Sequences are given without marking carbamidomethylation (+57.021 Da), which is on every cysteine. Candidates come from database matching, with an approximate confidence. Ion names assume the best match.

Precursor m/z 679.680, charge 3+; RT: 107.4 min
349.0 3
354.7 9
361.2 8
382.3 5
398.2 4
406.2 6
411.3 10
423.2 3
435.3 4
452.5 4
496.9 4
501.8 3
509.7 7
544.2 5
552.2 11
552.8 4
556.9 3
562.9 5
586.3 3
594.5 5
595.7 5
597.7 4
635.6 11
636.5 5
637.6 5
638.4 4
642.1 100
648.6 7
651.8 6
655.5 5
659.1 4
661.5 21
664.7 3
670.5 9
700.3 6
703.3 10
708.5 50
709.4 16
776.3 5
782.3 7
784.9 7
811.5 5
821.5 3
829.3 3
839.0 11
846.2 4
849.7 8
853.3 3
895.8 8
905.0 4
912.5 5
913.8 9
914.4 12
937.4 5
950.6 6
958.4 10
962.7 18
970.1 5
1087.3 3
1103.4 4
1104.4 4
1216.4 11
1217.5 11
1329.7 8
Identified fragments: 354.7 = y6++ or y9-H2O+++, 361.2 = y3, 411.3 = y7++, 642.1 = y16+++, 655.5 = y11++, 700.3 = a6, 708.5 = y6, 709.4 = y6 13C, 782.3 = b13++, 784.9 = y13++, 821.5 = y7, 829.3 = b7, 839.0 = b14++, 913.8 = y15++, 950.6 = y8, 958.4 = b8, 962.7 = y16++, 1216.4 = b10, 1329.7 = b11
First choice: IPEECVTEEELPHLLTK [99%]
Elemental formula: C89H145N21O31S
Monoisotopic mass: 2036.0136 Da
Intensity explained: 54%
Cleavages seen: 11 of 16
Source protein: Chromosome 33 C3orf52 homolog (C33H3orf52, A0A8P0TCX2)
Protein positions: 115-131
Neutral mass: 2036.018 Da
Residues whose order the peaks leave open: C5-V6, P12-H13, L15-K17

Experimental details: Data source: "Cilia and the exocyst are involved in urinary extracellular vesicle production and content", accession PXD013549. In terms of species, the sample is from Canis lupus familiaris. Conditions of this sample: strain: MDCK; material: extracellular vesicles from conditioned medium; medium: MEM with 5% exosome-depleted FBS; extract: ultracentrifugation pellet, tryptic digest. The protease used was trypsin. Acquisition instrument: LTQ Orbitrap Elite. Fragment m/z values are accurate only to about 0.5.